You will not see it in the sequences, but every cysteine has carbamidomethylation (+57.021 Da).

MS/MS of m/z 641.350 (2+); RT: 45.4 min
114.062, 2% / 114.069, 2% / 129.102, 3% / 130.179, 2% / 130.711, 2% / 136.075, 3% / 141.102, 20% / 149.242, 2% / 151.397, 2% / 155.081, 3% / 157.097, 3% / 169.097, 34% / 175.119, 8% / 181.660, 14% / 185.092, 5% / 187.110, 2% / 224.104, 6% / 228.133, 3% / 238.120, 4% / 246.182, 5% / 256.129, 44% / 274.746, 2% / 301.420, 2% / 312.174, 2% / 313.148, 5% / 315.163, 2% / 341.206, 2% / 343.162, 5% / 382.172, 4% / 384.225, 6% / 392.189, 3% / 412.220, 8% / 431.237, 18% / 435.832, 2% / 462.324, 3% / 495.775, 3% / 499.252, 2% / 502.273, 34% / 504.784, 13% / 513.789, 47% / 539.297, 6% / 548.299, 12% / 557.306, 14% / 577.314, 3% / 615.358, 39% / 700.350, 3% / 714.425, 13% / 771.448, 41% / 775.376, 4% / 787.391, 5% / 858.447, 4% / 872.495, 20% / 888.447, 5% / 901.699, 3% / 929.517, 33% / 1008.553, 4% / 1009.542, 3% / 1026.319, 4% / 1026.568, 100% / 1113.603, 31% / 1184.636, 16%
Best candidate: PASPGTGVIAGGAAR (prob. 99%)
PTMs: none; Calculated mass: 1280.6837 Da; Protein: Small ribosomal subunit protein uS5 (rpsE, P9WH33); Position in protein: 129-143; Organism: Mycobacterium tuberculosis; Measured neutral mass: 1280.685 Da
Ion assignments:
- 129.102: internal GV-CO
- 141.102: a2+
- 155.081: internal PG
- 157.097: internal GV
- 169.097: b2+
- 175.119: y1+
- 185.092: internal SP
- 228.133: a3+
- 238.120: b3-H2O+
- 256.129: b3+
- 313.148: internal ASPG
- 343.162: internal SPGT
- 392.189: b5-H2O+
- 412.220: internal PGTGV
- 431.237: y5+
- 502.273: y6+
- 504.784: y12-H2O++
- 513.789: y12++
- 548.299: y13-H2O++
- 557.306: y13++
- 615.358: y7+
- 714.425: y8+
- 771.448: y9+
- 872.495: y10+
- 929.517: y11+
- 1008.553: y12-H2O+
- 1009.542: y12-NH3+
- 1026.568: y12+
- 1113.603: y13+
- 1184.636: y14+

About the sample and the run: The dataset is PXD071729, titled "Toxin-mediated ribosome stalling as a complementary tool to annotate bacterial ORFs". Sample organism: Mycobacterium tuberculosis H37Rv. The proteins were cleaved with trypsin. These spectra were measured on Orbitrap Eclipse.